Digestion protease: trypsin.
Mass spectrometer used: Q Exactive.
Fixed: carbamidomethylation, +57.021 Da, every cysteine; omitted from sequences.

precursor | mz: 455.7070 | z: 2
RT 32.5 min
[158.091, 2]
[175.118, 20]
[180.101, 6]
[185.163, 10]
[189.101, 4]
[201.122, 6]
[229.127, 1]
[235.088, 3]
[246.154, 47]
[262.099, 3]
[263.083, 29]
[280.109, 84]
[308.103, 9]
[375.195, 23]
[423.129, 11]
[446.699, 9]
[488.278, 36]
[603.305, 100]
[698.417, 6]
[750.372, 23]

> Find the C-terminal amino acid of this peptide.
Arginine, i.e. R.

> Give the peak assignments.
y1 +R 175.12
y2 +A 246.15
y3 +E 375.20
y4 +I 488.28
y5 +D 603.31
y6 +F 750.37
b2 +CF 308.10
b3 +D 423.13
y1-NH3 158.09
y2-NH3 229.13
a2 280.11
precursor-H2O^2 446.70

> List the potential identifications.
CFDIEAR
Confidence in the match: 99%
Could also be: none

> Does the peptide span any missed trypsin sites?
Zero.